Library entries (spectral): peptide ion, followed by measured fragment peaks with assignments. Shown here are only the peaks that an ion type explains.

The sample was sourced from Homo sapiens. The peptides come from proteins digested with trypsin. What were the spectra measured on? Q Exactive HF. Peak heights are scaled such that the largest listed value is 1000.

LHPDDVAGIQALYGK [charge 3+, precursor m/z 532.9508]
> m=110.0716 h=137 "Imm-H"
> m=129.1022 h=144 "y1-18"
> m=136.0760 h=1000 "Imm-Y"
> m=147.1131 h=168 "y1"
> m=204.1354 h=121 "y2"
> m=251.1501 h=140 "b2"
> m=367.1973 h=138 "y3"
> m=551.3220 h=95 "y5"
> m=578.2557 h=108 "b5"
> m=662.3499 h=116 "y6-17"
> m=677.3221 h=104 "b6"
> m=679.3730 h=107 "y6"
> m=805.3787 h=143 "b8"
How sure: confident

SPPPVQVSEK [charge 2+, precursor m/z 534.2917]
> m=129.1027 h=148 "y1-18"
> m=130.0868 h=71 "y1-17"
> m=147.1133 h=113 "y1"
> m=157.0976 h=841 "a2"
> m=159.1133 h=44 "int(VS-28)"
> m=167.0819 h=201 "b2-18"
> m=185.0925 h=357 "b2"
> m=187.1082 h=32 "int(VS)"
> m=195.1129 h=45 "int(PP)"
> m=264.1348 h=50 "b3-18"
> m=282.1455 h=54 "b3"
> m=325.1907 h=52 "int(PVQ)"
> m=363.1884 h=37 "y3"
> m=393.7222 h=65 "y7^2"
> m=422.2416 h=81 "int(PPVQ)"
> m=424.2587 h=31 "int(PVQV)"
> m=442.2486 h=257 "y8^2"
> m=462.2589 h=42 "y4"
> m=490.7749 h=78 "y9^2"
> m=521.3090 h=73 "int(PPVQV)"
> m=573.2901 h=27 "y5-17"
> m=588.3109 h=35 "b6-18"
> m=590.3188 h=76 "y5"
> m=608.3431 h=32 "int(PPVQVS)"
> m=689.3871 h=43 "y6"
> m=786.4374 h=369 "y7"
> m=865.4793 h=42 "y8-18"
> m=883.4895 h=1000 "y8"
How sure: confident

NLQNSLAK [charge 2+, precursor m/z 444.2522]
> m=129.1027 h=728 "y1-18"
> m=130.0867 h=192 "y1-17"
> m=147.1134 h=291 "y1"
> m=200.1399 h=1000 "a2"
> m=228.1353 h=106 "b2"
> m=339.1681 h=57 "b3-17"
> m=356.1945 h=63 "b3"
> m=418.2666 h=126 "y4"
> m=532.3115 h=196 "y5"
> m=642.3582 h=138 "y6-18"
> m=643.3445 h=378 "y6-17"
> m=660.3696 h=263 "y6"
How sure: confident

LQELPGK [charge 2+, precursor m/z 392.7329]
> m=127.0872 h=10 "int(PG-28)"
> m=129.1028 h=120 "y1-18"
> m=130.0868 h=50 "y1-17"
> m=147.1135 h=133 "y1"
> m=155.0821 h=27 "int(PG)"
> m=183.1491 h=26 "int(LP-28)"
> m=186.1242 h=33 "y2-18"
> m=204.1350 h=142 "y2"
> m=211.1447 h=15 "int(LP)"
> m=214.1551 h=22 "a2"
> m=224.1397 h=10 "b2-18"
> m=225.1243 h=105 "b2-17"
> m=242.1509 h=161 "b2"
> m=283.1773 h=61 "y3-18"
> m=301.1880 h=1000 "y3"
> m=327.1856 h=57 "y6-18^2"
> m=353.1843 h=29 "b3-18"
> m=371.1936 h=28 "b3"
> m=543.3157 h=98 "y5"
> m=653.3622 h=27 "y6-18"
> m=654.3489 h=140 "y6-17"
> m=671.3739 h=54 "y6"
How sure: confident

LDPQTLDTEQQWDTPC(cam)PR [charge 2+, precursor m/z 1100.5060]
> m=175.1194 h=175 "y1"
> m=198.1241 h=178 "int(PQ-28)"
> m=226.1192 h=1000 "int(PQ)"
> m=272.1722 h=340 "y2"
> m=309.1566 h=332 "int(PQT-18)"
> m=327.1671 h=520 "int(PQT)"
> m=341.1480 h=91 "int(DPQ)"
> m=529.2566 h=847 "y4"
> m=537.2681 h=199 "b5-18"
> m=555.2789 h=611 "b5"
> m=630.3046 h=952 "y5"
> m=650.3547 h=121 "b6-18"
> m=668.3633 h=150 "b6"
> m=745.3288 h=406 "y6"
> m=931.4111 h=555 "y7"
> m=977.4425 h=205 "y16-18^2"
> m=977.9375 h=313 "y16-17^2"
> m=986.4488 h=348 "y16^2"
> m=1059.4681 h=404 "y8"
> m=1170.5099 h=131 "y9-17"
> m=1187.5288 h=433 "y9"
> m=1298.5536 h=102 "y10-18"
> m=1299.5397 h=120 "y10-17"
> m=1316.5789 h=311 "y10"
> m=1417.6222 h=505 "y11"
> m=1532.6492 h=810 "y12"
> m=1645.7411 h=358 "y13"
> m=1746.7950 h=353 "y14"
How sure: confident